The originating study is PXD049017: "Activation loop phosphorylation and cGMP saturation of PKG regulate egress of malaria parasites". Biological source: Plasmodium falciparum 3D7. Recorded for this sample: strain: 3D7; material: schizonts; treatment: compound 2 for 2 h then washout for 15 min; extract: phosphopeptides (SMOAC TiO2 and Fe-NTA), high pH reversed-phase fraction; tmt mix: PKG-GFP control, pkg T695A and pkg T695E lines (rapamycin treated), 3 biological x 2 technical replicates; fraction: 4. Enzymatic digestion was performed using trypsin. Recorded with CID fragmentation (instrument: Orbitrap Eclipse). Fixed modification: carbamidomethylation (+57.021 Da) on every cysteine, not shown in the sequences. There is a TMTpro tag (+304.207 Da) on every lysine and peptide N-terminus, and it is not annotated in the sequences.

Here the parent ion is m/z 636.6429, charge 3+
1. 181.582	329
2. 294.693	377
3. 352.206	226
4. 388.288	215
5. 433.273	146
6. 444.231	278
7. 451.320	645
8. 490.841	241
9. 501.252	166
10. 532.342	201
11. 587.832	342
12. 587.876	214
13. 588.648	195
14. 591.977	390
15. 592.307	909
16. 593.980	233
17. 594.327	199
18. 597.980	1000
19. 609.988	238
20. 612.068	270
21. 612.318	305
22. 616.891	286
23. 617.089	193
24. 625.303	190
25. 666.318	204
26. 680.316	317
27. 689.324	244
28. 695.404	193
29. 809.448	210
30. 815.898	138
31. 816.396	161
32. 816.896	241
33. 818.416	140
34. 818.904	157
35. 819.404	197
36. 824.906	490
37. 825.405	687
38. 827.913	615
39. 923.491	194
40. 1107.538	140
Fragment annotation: y1 +K at 451.320 | y2 2+ +H at 294.693 | y3 2+ +D at 352.206 | b1 +Q at 433.273 | b2 +V at 532.342 | b3 +Y at 695.404 | b4 +N at 809.448 | b5 +N at 923.491 | y5-H3PO4 2+ at 444.231 | y6-H3PO4 2+ at 501.252 | b7-H3PO4 at 1107.538 | b9-H3PO4 2+ at 680.316
Suggested sequence: QVYNNS(+79.97)DDHK
Confidence: 0.99
Mods: phosphorylation on S6 | Monoisotopic mass: 1906.9072 Da | Matched intensity: 26% | Bond coverage: 8 of 9 | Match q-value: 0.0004 | Organism: Plasmodium falciparum | Observed mass: 1906.907 Da